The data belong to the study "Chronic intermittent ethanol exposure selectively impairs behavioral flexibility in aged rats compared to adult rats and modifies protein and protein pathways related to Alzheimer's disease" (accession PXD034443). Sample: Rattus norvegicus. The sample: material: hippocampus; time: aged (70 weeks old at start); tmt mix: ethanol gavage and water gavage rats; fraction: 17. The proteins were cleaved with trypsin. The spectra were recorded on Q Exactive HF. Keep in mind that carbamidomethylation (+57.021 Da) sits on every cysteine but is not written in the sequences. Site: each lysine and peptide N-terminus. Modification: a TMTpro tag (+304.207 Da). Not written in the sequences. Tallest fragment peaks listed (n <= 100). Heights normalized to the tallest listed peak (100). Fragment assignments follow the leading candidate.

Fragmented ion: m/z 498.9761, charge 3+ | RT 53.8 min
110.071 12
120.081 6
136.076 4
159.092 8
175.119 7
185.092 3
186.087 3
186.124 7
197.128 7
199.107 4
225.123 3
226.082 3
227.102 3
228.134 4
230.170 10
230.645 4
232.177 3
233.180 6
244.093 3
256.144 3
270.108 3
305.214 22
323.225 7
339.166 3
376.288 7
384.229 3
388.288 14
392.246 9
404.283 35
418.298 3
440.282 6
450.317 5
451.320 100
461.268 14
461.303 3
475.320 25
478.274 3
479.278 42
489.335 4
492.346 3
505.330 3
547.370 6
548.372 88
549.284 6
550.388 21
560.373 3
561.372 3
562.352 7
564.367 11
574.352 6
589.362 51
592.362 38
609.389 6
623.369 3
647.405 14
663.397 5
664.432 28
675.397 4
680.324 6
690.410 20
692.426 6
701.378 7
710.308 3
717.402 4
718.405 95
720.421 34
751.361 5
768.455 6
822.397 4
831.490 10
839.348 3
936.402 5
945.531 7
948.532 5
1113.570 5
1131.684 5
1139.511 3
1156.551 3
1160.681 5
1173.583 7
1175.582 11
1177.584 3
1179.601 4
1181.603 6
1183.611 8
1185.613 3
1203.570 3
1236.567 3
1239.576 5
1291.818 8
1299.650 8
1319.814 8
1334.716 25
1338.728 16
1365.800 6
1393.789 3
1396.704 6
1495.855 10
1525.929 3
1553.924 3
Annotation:
451.320	y1 +K
550.388	y2 +V
664.432	y3 +N
404.283	b1 +V
475.320	b2 +A
589.362	b3 +N
718.405	b4 +E
831.490	b5 +L
945.531	b6 +N
647.405	y3-NH3
701.378	b4-NH3
376.288	a1
561.372	a3
690.410	a4
305.214	whole tag
Possible peptides:
- VANELNVK 99%
Mass error: +0.1 ppm
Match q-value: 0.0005
Taxon: Rattus norvegicus
Observed mass: 1493.906 Da
Residues the ladder does not order: none